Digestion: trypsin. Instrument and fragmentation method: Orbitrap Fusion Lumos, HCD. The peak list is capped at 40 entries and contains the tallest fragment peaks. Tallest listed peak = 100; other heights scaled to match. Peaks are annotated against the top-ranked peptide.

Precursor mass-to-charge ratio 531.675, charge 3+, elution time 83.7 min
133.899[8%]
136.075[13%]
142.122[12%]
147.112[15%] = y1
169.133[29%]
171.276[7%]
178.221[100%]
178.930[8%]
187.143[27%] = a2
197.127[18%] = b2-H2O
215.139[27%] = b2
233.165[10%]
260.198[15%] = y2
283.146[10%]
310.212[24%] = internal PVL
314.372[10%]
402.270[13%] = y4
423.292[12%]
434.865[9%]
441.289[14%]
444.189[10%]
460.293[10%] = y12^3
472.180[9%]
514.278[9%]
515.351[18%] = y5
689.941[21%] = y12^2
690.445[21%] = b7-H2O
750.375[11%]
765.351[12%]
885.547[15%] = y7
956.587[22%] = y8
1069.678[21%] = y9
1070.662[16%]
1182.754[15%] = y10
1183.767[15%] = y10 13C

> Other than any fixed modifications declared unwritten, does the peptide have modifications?
Yes. Mods: a diglycine remnant of ubiquitin on K8.

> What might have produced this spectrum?
LTPVLLAK[GG]QLAALK
Confidence in the match: confident, 99%
Other contenders: none in contention